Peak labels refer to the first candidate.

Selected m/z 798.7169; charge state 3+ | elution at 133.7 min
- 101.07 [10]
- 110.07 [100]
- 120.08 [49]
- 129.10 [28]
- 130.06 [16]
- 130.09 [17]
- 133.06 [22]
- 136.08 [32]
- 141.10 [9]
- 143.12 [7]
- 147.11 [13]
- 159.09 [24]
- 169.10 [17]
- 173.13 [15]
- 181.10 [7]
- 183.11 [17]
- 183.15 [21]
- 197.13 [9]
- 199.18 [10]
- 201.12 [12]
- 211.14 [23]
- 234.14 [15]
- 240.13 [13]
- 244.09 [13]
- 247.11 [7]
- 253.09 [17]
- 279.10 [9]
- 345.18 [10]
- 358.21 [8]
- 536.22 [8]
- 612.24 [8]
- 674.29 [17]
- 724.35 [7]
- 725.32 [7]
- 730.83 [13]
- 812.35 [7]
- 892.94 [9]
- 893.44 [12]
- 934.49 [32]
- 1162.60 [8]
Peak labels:
147.11,y1 +K
234.14,y2 +S
724.35,y6
934.49,y8 +PL
1162.60,y10 +DI
244.09,b2 +DQ
612.24,b6
725.32,b7 +I
812.35,b8 +S
674.29,b12²⁺
730.83,b13²⁺ +I
129.10,y1-H2O
130.09,y1-NH3
345.18,y3-H2O
173.13,int(IS-CO)
183.11,int(IS-H2O)
183.15,int(IP-CO)
201.12,int(IS)
211.14,int(IP)
253.09,int(HD)
358.21,int(PLF)
536.22,int(PWHD)
101.07,Q immonium
110.07,H immonium
120.08,F immonium
159.09,W immonium
What it could be:
  DQSGSHISPWHDIPLFVDESK (prob. 99%)
Molecular formula: C107H156N28O35; Monoisotopic mass: 2393.1288 Da; Protein match: inorganic diphosphatase (bma-pyp-1, A0A0H5S079); Position in protein: 78-98; Protein's organism: Brugia malayi

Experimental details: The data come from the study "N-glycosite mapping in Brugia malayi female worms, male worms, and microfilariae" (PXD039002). Biological source: Brugia malayi. Protease for the digest: trypsin. Mass spectrometer Q Exactive, fragmentation HCD.